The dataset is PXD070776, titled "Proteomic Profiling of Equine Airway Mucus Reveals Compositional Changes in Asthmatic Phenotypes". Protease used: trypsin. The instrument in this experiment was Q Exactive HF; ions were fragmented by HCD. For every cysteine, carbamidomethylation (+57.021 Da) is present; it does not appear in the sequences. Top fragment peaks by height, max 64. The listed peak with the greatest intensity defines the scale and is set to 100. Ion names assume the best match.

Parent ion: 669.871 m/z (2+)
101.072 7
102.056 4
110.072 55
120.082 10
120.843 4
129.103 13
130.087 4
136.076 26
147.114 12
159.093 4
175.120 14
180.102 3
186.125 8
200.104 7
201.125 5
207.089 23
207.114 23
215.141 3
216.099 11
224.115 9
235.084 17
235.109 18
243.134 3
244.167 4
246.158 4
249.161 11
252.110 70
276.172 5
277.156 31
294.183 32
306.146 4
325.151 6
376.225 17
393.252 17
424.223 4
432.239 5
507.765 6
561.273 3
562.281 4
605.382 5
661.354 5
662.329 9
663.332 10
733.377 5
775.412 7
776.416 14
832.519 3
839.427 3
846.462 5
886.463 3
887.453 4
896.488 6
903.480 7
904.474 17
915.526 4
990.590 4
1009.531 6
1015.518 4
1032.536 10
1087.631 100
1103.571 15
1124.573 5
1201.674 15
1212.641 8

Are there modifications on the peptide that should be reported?
Modifications to report: none.

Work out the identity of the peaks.
175.120 y1 +R, 605.382 y5, 832.519 y7 +NI, 990.590 y9 +SA, 1087.631 y10 +P, 1201.674 y11 +N, 252.110 b2 +HN, 424.223 b8^2+, 235.084 b2-NH3, 224.115 a2, 661.354 prec-NH3^2+, 110.072 imm H, 120.082 imm F

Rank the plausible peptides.
HNPSANILFLGR
Assignment confidence: confident
Alternative assignments: none close

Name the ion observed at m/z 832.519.
For m/z 832.519, the assignment is y7: the last 7 residues (NILFLGR), charge 1+.

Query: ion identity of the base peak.
m/z 1087.631 is assigned as y10, that is, the last 10 residues (PSANILFLGR), charge 1+.

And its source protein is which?
Leukocyte elastase inhibitor (SERPINB1, P05619), residues 364 to 375; number of other genes with the same peptide: 1.